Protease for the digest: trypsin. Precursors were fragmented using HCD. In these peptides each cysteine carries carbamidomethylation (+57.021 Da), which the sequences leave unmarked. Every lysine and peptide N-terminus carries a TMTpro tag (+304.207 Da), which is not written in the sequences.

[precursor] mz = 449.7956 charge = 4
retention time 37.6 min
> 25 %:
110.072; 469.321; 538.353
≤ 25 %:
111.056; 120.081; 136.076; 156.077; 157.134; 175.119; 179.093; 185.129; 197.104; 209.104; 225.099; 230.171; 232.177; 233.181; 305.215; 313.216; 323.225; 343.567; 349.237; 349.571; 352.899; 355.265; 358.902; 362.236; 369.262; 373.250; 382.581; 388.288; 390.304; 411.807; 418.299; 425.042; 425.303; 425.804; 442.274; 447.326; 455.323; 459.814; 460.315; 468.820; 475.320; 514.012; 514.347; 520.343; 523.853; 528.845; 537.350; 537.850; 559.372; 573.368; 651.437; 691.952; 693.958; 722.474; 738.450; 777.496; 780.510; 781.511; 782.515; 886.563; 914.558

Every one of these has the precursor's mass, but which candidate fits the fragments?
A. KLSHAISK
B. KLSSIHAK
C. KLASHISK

Select A (KLSHAISK). The b and y ions that match come to 10 for A, 3 for B and 6 for C.

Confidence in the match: secure
Marked peaks: y2 (538.35); y3 (651.44); y4 (722.47); b1²⁺ (369.26); b2²⁺ (425.80); b3²⁺ (469.32); b4²⁺ (537.85); b4³⁺ (358.90); b5²⁺ (573.37); b5³⁺ (382.58); y2-H2O (520.34); b3-H2O²⁺ (460.32); b4-H2O²⁺ (528.85); internal-AI-CO (157.13); internal-AI (185.13); internal-SH-CO (197.10); internal-HA (209.10); internal-SH (225.10); imm H (110.07); whole tag (305.22)